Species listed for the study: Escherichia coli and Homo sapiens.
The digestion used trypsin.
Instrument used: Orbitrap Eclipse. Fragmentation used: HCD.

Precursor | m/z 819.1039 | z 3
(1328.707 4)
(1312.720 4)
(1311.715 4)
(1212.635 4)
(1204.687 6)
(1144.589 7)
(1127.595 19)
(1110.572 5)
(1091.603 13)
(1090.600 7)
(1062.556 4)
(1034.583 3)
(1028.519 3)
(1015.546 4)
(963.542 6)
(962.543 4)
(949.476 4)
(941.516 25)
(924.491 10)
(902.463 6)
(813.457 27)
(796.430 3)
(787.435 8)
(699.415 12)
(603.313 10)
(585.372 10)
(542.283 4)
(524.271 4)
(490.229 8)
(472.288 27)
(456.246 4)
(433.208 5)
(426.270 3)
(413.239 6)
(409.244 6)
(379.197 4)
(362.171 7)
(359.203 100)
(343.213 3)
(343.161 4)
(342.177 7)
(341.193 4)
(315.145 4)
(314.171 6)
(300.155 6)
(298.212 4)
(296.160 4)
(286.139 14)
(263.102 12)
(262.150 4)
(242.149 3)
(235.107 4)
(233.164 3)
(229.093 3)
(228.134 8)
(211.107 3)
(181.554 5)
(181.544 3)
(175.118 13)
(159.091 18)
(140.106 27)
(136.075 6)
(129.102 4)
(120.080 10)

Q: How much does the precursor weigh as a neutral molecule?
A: (m/z − 1.00728) × 3 = 2454.290 Da.

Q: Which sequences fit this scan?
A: FDVQLK[Propionyl]DLEK[Propionyl]WQNNLLPSR, very likely, 90%

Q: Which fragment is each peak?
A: 120.080 is F immonium | 159.091 is W immonium | 175.118 is y1 | 228.134 is y4-NH3^2 | 229.093 is internal NN | 235.107 is a2 | 242.149 is internal QL | 262.150 is y2 | 263.102 is b2 | 296.160 is internal EK[Propionyl]-H2O | 298.212 is internal LK[Propionyl] | 300.155 is internal K[Propionyl]D | 314.171 is internal EK[Propionyl] | 315.145 is internal WQ | 341.193 is y3-H2O | 342.177 is y3-NH3 | 343.161 is internal DVQ | 359.203 is y3 | 362.171 is b3 | 413.239 is internal LK[Propionyl]D | 426.270 is internal QLK[Propionyl] | 456.246 is internal DVQL | 472.288 is y4 | 490.229 is b4 | 542.283 is internal K[Propionyl]DLE | 585.372 is y5 | 603.313 is b5 | 699.415 is y6 | 787.435 is b6 | 796.430 is y7-NH3 | 813.457 is y7 | 902.463 is b7 | 924.491 is y8-NH3 | 941.516 is y8 | 1015.546 is b8 | 1110.572 is y9-NH3 | 1127.595 is y9 | 1144.589 is b9 | 1311.715 is y10 | 1312.720 is y10+i | 1328.707 is b10

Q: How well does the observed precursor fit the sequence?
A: m/z (calc) = 819.1042; error = -0.3 ppm.

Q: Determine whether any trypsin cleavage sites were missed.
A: Missed sites: 0.

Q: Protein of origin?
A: Small ribosomal subunit protein uS8 (RPS15A, P62244, Homo sapiens), residues 79 to 97.

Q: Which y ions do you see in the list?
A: y1, y2, y3, y4, y5, y6, y7, y8, y9 and y10.